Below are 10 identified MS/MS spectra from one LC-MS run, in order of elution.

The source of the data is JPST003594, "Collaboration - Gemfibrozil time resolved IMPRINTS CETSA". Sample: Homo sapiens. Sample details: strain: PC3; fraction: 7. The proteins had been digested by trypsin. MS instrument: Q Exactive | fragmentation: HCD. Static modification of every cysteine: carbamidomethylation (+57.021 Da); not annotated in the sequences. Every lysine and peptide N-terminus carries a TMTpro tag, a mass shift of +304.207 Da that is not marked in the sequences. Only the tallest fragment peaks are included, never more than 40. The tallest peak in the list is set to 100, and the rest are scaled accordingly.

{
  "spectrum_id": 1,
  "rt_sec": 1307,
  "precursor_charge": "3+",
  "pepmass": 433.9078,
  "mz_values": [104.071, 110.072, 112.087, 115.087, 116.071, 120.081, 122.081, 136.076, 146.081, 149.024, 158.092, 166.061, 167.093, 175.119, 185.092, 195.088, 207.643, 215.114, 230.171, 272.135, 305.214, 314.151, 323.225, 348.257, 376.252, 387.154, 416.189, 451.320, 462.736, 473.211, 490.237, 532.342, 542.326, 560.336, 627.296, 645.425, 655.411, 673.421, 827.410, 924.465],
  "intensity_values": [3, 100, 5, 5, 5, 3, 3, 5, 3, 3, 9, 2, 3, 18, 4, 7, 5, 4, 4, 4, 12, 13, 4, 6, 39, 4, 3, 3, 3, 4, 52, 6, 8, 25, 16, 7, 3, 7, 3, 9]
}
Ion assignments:
ion	m/z
y1 +R	175.12
y6	490.24
y7 +H	627.30
y7(2+)	314.15
y9 +SI	827.41
y10 +P	924.47
y10(2+)	462.74
b1 +A	376.25
b3 +PS	560.34
b4 +I	673.42
y1-17	158.09
y2-17	215.11
y3-17	272.14
y5-17	416.19
y6-17	473.21
b3-18	542.33
b4-18	655.41
a1	348.26
a3	532.34
a4	645.43
internal-HG-28	167.09
internal-PS	185.09
internal-HG	195.09
H immonium	110.07
R-17 immonium	112.09
intact tag	305.21
Call: APSIHGGSGGR, almost certain
Chemical formula: C48[13C]7H91N17[15N]2O17 | Calculated mass: 1298.7016 Da | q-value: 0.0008 | Protein match: Keratin, type I cytoskeletal 19 (KRT19, P08727) | Taxon: Homo sapiens | Residues the ladder does not order: G6-G10

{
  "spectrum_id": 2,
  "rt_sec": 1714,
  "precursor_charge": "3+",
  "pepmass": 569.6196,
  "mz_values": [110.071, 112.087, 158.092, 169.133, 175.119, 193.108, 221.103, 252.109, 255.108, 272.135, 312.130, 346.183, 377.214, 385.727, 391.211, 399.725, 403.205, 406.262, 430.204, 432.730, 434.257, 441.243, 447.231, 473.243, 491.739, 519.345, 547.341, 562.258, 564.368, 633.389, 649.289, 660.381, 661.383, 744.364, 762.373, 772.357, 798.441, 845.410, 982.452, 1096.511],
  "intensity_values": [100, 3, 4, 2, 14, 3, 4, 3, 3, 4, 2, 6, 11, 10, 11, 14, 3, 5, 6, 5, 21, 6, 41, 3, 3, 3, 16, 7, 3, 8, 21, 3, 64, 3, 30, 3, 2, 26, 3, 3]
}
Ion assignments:
ion	m/z
y1 +R	175.12
y3 +GN	346.18
y4 +T	447.23
y5 +D	562.26
y6 +S	649.29
y7 +L	762.37
b1 +E	434.26
b2 +L	547.34
b3 +N	661.38
b4 +H	798.44
b4(2+)	399.73
b5(2+) +M[+15.9949]	473.24
y1-17	158.09
y2-17	272.14
y4-17	430.20
y7-18	744.36
y8-64	845.41
y10-64	1096.51
b4-17(2+)	391.21
a1	406.26
a2	519.35
a3	633.39
internal-NH	252.11
H immonium	110.07
R-17 immonium	112.09
Call: ELNHM[+15.9949]LSDTGNR, almost certain
Chemical formula: C63[13C]7H116N20[15N]2O25S | Calculated mass: 1705.8378 Da | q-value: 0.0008 | Protein match: Protein S100-A16 (S100A16, Q96FQ6) | Taxon: Homo sapiens | Residues the ladder does not order: G10-N11

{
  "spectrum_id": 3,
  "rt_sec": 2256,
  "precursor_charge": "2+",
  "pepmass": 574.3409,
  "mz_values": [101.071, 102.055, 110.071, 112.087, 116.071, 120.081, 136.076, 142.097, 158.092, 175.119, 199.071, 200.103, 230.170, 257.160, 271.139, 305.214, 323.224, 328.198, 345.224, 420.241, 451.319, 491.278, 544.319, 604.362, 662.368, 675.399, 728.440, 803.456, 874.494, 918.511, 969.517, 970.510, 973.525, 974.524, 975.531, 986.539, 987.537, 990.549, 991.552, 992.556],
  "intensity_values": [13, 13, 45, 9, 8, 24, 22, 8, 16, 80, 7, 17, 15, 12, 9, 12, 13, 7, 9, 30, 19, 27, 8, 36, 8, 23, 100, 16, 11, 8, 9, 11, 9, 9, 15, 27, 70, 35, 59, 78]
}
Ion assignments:
ion	m/z
y1 +R	175.12
y3 +AV	345.22
y5 +AQ	544.32
y7 +AI	728.44
b1 +D	420.24
b2 +A	491.28
b3 +I	604.36
b4 +A	675.40
b5 +Q	803.46
b6 +A	874.49
y1-17	158.09
y2-17	257.16
y3-17	328.20
internal-AQA	271.14
Q immonium	101.07
R-17 immonium	112.09
intact tag	305.21
Call: DAIAQAVR, almost certain
Chemical formula: C43[13C]7H87N13[15N]2O15 | Calculated mass: 1146.6682 Da | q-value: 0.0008 | Protein match: Transketolase (TKT, P29401) | Taxon: Homo sapiens | Residues the ladder does not order: none

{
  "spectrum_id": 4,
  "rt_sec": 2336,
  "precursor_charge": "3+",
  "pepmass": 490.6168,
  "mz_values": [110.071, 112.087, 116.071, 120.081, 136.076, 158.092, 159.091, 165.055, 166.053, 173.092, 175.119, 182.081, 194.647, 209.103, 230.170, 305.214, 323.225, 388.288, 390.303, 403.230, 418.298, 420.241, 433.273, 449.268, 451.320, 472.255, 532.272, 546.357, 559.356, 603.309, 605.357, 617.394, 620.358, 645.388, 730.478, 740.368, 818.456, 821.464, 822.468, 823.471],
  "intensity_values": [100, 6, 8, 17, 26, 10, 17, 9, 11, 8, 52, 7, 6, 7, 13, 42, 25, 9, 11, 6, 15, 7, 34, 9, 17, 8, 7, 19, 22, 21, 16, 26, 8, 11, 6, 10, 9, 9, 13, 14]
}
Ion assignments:
ion	m/z
y1 +R	175.12
y3 +LD	403.23
y4 +E	532.27
y5 +A	603.31
y6 +H	740.37
b1 +Q	433.27
b2 +I	546.36
b3 +A	617.39
b4 +L	730.48
y1-17	158.09
internal-HA	209.10
H immonium	110.07
R-17 immonium	112.09
intact tag	305.21
Call: QIALHAELDR, almost certain
Chemical formula: C58[13C]7H109N17[15N]2O19 | Calculated mass: 1468.8323 Da | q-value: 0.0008 | Protein match: DCC-interacting protein 13-alpha (APPL1, Q9UKG1) | Taxon: Homo sapiens | Residues the ladder does not order: L8-D9

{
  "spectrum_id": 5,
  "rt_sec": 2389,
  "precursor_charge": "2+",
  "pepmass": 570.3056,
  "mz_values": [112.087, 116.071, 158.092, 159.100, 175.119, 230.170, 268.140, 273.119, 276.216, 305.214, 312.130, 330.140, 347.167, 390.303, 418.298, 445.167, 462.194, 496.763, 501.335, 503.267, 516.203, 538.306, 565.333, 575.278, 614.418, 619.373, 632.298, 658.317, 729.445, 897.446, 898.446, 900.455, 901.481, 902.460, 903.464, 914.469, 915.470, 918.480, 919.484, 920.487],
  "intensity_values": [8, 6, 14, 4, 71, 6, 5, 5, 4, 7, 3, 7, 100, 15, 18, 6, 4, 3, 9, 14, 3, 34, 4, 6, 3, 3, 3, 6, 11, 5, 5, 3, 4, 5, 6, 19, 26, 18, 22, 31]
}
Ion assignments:
ion	m/z
y1 +R	175.12
y3 +GD	347.17
y4 +D	462.19
y5 +L	575.28
b1 +L	418.30
b2 +M[+15.9949]	565.33
y1-17	158.09
y2-17	273.12
y3-17	330.14
y4-17	445.17
y6-64	658.32
b2-64	501.34
b3-64	614.42
b4-64	729.45
a1	390.30
precursor-64(2+)	538.31
R-17 immonium	112.09
intact tag	305.21
Call: LM[+15.9949]LDGDR, almost certain
Chemical formula: C41[13C]7H83N11[15N]2O16S | Calculated mass: 1138.5977 Da | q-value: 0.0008 | Protein match: Plastin-3 (PLS3, P13797) | Taxon: Homo sapiens | Residues the ladder does not order: G5-D6

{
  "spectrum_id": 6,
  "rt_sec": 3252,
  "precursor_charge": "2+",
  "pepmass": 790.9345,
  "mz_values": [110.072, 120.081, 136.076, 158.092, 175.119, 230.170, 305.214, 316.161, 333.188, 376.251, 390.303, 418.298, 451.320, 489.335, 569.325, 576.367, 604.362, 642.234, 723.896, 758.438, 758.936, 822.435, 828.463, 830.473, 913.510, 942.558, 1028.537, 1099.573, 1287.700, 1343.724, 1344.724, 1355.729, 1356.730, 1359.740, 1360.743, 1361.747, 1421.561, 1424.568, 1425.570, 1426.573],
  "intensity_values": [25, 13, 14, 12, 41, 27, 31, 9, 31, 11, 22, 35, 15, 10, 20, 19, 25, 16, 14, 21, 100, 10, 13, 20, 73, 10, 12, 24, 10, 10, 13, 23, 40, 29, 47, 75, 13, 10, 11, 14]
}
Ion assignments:
ion	m/z
y1 +R	175.12
y3 +SA	333.19
y8	830.47
b1 +L	418.30
b2 +A	489.34
b3 +D	604.36
b5 +M[+15.9949]A	822.44
y1-17	158.09
y3-17	316.16
y9-64	913.51
y10-64	1028.54
y11-64	1099.57
b5-64	758.44
b7-64	942.56
a1	390.30
a3	576.37
precursor-64(2+)	758.94
intact tag	305.21
Call: LADM[+15.9949]ALALESAR, almost certain
Chemical formula: C61[13C]7H118N16[15N]2O22S | Calculated mass: 1579.8564 Da | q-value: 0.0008 | Protein match: Short-chain specific acyl-CoA dehydrogenase, mitochondrial (ACADS, P16219) | Taxon: Homo sapiens | Residues the ladder does not order: L6-E9, S10-A11

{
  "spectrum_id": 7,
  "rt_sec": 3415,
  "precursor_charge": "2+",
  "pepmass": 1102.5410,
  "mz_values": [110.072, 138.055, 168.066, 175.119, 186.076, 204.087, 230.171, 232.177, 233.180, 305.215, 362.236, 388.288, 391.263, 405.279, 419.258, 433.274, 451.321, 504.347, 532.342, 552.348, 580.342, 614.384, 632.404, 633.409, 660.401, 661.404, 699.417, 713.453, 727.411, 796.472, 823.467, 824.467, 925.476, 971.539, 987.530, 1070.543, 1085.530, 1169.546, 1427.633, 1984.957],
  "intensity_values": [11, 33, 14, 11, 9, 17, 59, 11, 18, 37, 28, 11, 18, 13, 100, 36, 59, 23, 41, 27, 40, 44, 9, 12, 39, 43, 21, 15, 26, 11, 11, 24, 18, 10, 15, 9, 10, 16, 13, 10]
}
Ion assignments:
ion	m/z
y1 +K	451.32
y2 +Y	614.38
y3 +V	713.45
y5 +EE	971.54
b1 +G	362.24
b2 +A	433.27
b3 +F	580.34
b4 +F	727.41
b6-64	925.48
b8-64	1169.55
b10-64	1427.63
a2	405.28
a3	552.35
a4	699.42
precursor-64(2+)	1070.54
intact tag	305.22
Call: GAFFM[+15.9949]DEDEEVYK, almost certain
Chemical formula: C87[13C]14H148N16[15N]4O32S | Calculated mass: 2203.0640 Da | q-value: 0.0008 | Protein match: Microfibrillar-associated protein 1 (MFAP1, P55081) | Taxon: Homo sapiens | Residues the ladder does not order: M5-D8

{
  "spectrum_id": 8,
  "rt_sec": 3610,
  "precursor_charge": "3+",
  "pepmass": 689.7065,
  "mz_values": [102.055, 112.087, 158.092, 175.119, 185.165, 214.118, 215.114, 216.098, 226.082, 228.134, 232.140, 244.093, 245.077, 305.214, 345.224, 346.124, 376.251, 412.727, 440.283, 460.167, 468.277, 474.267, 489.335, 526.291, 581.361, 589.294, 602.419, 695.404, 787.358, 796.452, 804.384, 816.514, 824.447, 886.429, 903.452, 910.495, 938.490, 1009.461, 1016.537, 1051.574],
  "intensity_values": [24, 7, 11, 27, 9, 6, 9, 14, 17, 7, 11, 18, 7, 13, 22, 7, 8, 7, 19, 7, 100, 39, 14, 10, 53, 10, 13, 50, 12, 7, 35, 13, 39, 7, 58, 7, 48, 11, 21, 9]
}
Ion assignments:
ion	m/z
y1 +R	175.12
y2 +G	232.14
y3 +L	345.22
y4 +E	474.27
y5 +D	589.29
y7 +NT	804.38
y8 +V	903.45
y9 +I	1016.54
b1 +Y	468.28
b2 +I	581.36
b3 +N	695.40
b4 +E	824.45
b5 +N	938.49
b6 +L	1051.57
y1-17	158.09
y2-17	215.11
y7-17	787.36
y8-17	886.43
a1	440.28
a4	796.45
a5	910.50
internal-VN	214.12
internal-NT	216.10
internal-NE-18	226.08
internal-IN	228.13
internal-NE	244.09
internal-DE	245.08
internal-TDE	346.12
internal-NTDE	460.17
E immonium	102.06
R-17 immonium	112.09
intact tag	305.21
Call: YINENLIVNTDELGR, almost certain
Chemical formula: C84[13C]7H148N22[15N]2O30 | Calculated mass: 2066.0969 Da | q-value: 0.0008 | Protein match: T-complex protein 1 subunit alpha (TCP1, P17987) | Taxon: Homo sapiens | Residues the ladder does not order: N9-T10

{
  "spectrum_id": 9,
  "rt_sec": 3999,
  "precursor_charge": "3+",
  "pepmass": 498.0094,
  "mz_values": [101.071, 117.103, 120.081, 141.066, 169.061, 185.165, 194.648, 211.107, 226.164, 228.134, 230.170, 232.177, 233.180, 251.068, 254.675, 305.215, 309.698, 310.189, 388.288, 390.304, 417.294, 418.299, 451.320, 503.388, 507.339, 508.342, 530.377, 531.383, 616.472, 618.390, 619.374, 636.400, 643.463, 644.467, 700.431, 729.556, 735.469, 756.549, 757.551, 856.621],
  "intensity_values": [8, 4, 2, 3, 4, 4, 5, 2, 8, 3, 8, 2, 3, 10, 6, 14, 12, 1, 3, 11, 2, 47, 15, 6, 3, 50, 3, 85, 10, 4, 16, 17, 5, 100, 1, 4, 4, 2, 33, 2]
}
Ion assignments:
ion	m/z
y1 +K	451.32
y1(2+)	226.16
y2 +G	508.34
y2(2+)	254.68
y3 +Q	636.40
y4 +V	735.47
b1 +L	418.30
b2 +L	531.38
b3 +L	644.47
b4 +L	757.55
b5 +V	856.62
y3-18	618.39
y3-17	619.37
y3-17(2+)	310.19
a1	390.30
a2	503.39
a3	616.47
a4	729.56
internal-VQ	228.13
Q immonium	101.07
intact tag	305.22
Call: LLLLVQGK, almost certain
Chemical formula: C58[13C]14H128N12[15N]4O16 | Calculated mass: 1491.0045 Da | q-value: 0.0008 | Protein match: Nucleolar protein 3 (NOL3, O60936) | Taxon: Homo sapiens | Residues the ladder does not order: none

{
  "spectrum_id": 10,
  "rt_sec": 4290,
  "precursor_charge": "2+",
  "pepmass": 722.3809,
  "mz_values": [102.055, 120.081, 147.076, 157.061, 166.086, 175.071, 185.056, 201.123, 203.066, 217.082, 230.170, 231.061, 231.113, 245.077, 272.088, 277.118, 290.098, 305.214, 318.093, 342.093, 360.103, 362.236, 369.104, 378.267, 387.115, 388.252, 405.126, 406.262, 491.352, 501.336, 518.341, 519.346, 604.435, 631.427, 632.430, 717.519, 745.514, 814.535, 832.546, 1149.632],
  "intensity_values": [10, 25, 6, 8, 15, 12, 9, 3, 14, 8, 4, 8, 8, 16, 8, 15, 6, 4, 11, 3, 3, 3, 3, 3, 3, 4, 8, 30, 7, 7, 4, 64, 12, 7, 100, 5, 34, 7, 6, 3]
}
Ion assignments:
ion	m/z
y1 +F	166.09
b1 +T	406.26
b2 +L	519.35
b3 +L	632.43
b4 +L	745.51
b5 +S	832.55
b8 +SDD	1149.63
y2-18	277.12
b2-18	501.34
b5-18	814.54
a1	378.27
a2	491.35
a3	604.44
a4	717.52
internal-SS-28	147.08
internal-SS-18	157.06
internal-SS	175.07
internal-SD-18	185.06
internal-LS	201.12
internal-SD	203.07
internal-DE-28	217.08
internal-DD	231.06
internal-DE	245.08
internal-SSD-18	272.09
internal-SSD	290.10
internal-SDD	318.09
internal-DDE-18	342.09
internal-DDE	360.10
internal-SSDD	405.13
E immonium	102.06
F immonium	120.08
intact tag	305.21
Call: TLLLSSDDEF, almost certain
Chemical formula: C58[13C]7H103N11[15N]2O23 | Calculated mass: 1442.7465 Da | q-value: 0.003 | Protein match: Transmembrane protein 184B (TMEM184B, Q9Y519) | Taxon: Homo sapiens | Residues the ladder does not order: S6-D8